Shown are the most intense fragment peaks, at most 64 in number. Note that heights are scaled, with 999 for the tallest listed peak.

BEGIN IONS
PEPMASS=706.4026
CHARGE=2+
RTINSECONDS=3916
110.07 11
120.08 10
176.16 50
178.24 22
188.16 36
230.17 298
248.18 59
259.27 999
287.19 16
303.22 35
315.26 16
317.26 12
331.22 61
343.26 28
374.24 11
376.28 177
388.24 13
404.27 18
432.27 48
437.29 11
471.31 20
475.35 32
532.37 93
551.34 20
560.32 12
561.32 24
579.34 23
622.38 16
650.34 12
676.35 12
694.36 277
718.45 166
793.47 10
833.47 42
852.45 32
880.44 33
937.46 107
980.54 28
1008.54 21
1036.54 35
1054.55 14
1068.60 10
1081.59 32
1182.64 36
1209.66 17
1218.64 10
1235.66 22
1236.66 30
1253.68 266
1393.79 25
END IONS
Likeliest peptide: (+229.16)-TTFDWGVK(+229.16), secure, 99%
Monoisotopic mass: 1410.7913 Da; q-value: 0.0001; From protein: Methionine--tRNA ligase (metG, P37465); Precursor neutral mass: 1410.791 Da
Peaks accounted for: 120.08 immonium F; 230.17 cleaved tag; 303.22 a(1); 331.22 b(1); 376.28 y(1); 404.27 a(2); 432.27 b(2); 475.35 y(2); 532.37 y(3); 551.34 a(3); 561.32 b(3)-H2O; 579.34 b(3); 676.35 b(4)-H2O; 694.36 b(4); 718.45 y(4); 833.47 y(5); 852.45 a(5); 880.44 b(5); 937.46 b(6); 980.54 y(6); 1081.59 y(7)

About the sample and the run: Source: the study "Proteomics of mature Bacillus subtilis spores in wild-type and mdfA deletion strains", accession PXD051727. Derived from Bacillus subtilis PY79. Sample details: strain: PY79; material: mature spores; extract: high pH reversed-phase peptide fraction; fraction: 6. Proteins were digested with trypsin. Data were collected on Orbitrap Fusion.